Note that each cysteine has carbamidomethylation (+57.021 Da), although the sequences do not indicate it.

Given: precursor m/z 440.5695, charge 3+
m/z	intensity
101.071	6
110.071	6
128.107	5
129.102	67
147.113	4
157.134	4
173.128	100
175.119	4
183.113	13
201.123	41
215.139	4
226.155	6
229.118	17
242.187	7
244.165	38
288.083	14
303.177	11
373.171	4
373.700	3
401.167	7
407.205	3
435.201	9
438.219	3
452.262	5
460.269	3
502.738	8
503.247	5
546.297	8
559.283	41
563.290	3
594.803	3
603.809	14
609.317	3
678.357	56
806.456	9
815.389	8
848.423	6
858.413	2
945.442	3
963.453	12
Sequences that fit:
- LDGDIKPEAHPK - firm, 99%
Precursor mass error: -1.1 ppm
Bond coverage: 8 of 11
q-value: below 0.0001
Observed mass: 1318.687 Da
Residues the ladder does not order: G3-D4, P7-E8, A9-H10
Fragment assignments:
110.07: imm H
129.10: y1-H2O
147.11: y1
201.12: a2
226.16: y2-H2O
229.12: b2
244.17: y2
288.08: internal DGD
373.17: a4
401.17: b4
435.20: internal PEAH
452.26: y4
460.27: y8++
546.30: y10++
563.29: y5-H2O
594.80: y11-H2O++
603.81: y11++
678.36: y6
806.46: y7

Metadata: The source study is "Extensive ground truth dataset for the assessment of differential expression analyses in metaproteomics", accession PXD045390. The proteins were cleaved with trypsin. The measurements used Orbitrap Exploris 480 as the mass spectrometer and HCD for fragmentation.